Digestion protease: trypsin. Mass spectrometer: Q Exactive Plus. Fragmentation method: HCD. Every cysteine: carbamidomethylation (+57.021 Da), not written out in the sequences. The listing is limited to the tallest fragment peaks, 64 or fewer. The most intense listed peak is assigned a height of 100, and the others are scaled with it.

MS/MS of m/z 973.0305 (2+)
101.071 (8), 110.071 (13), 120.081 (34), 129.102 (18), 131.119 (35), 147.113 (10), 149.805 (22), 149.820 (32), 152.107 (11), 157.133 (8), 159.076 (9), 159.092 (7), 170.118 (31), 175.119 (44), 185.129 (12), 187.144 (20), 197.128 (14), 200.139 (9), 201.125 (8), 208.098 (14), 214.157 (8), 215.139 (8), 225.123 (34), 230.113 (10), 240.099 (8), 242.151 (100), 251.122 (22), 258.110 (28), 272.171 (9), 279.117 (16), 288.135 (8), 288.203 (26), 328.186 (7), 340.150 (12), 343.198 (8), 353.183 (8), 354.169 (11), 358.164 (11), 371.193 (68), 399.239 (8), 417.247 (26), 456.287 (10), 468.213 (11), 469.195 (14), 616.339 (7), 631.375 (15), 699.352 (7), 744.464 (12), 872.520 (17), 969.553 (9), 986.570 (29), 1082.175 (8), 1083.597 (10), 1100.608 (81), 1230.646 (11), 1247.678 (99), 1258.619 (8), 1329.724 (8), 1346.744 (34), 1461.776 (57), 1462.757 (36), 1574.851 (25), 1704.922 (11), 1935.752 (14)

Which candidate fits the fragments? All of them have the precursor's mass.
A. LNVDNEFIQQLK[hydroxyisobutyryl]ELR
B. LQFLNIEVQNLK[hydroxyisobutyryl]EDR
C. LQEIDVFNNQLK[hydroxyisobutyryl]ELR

Answer: C
b and y ion matches: 6 for A, 4 for B and 14 for C.

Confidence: probable
Ions assigned:
101.071 Imm-Q
120.081 Imm-F
175.119 y(1)
214.157 a(2)
225.123 b(2)-NH3
230.113 int(QE-CO)
240.099 int(QE-H2O)
242.151 b(2)
258.110 int(QE)
288.203 y(2)
328.186 int(IDV)
340.150 int(EID-H2O)
343.198 a(3)
353.183 b(3)-H2O
354.169 b(3)-NH3
358.164 int(EID)
371.193 b(3)
399.239 y(3)-H2O
417.247 y(3)
631.375 y(4)
744.464 y(5)
872.520 y(6)
986.570 y(7)
1100.608 y(8)
1230.646 y(9)-NH3
1247.678 y(9)
1329.724 y(10)-NH3
1346.744 y(10)
1461.776 y(11)
1574.851 y(12)